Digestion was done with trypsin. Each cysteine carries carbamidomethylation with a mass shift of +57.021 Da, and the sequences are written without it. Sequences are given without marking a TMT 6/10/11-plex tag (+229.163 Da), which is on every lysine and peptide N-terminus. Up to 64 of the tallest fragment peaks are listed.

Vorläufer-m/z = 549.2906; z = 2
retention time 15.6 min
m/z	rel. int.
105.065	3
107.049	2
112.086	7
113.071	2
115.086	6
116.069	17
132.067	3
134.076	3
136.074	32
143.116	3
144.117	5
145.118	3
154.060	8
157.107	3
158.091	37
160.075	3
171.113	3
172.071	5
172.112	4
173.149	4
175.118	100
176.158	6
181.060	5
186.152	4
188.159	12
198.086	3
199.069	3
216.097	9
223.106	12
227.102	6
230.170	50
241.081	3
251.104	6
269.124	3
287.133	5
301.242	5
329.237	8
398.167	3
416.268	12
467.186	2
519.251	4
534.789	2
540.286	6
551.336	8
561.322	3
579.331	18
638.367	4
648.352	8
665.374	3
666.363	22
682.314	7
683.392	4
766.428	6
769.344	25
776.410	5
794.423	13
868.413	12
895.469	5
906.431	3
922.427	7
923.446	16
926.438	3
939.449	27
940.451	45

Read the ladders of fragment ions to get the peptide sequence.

Given a precursor m/z of 549.2906 and a charge of 2+, the neutral mass equals 1096.567 Da.

y ladder, read from the C-terminal end, beginning with water plus a proton (19.018):
y1 175.118: +156.100 = R
y 519.251: +344.133 = residues left unassigned
y 682.314: +163.063 = Y
y 769.344: +87.030 = S
From the last y ion to the intact peptide (MH+): 328.23 = V with the terminal +229.16

b fragments, read from the N-terminus, starting with one proton (1.007):
b1 329.237: +328.230 = V with the terminal +229.16
b2 416.268: +87.031 = S
b3 579.331: +163.063 = Y
b4 666.363: +87.032 = S
b5 794.423: +128.060 = Q
Last b -> MH+ - H2O (whole peptide): 285.14 = a gap, perhaps E + R, or V + W

Across the two ladders, b 794.423 to the complement of y 175.118: 129.04 = E

The match is VSYSQER (calculated mass 1096.572 Da).

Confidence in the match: 99%
Fragment annotation: immonium R-NH3 at 112.086, immonium Y at 136.074, y1-H2O at 157.107, y1-NH3 at 158.091, y1 at 175.118, internal-SQ-H2O at 198.086, internal-SQ at 216.097, internal-SY-CO at 223.106, cleaved tag at 230.170, internal-SY at 251.104, y2-NH3 at 287.133, a1 at 301.242, b1 at 329.237, b2 at 416.268, y4 at 519.251, precursor-H2O++ at 540.286, a3 at 551.336, b3-H2O at 561.322, b3 at 579.331, a4 at 638.367, b4-H2O at 648.352, b4 at 666.363, y5 at 682.314, a5 at 766.428, y6 at 769.344, b5-H2O at 776.410, b5 at 794.423, b6-NH3 at 906.431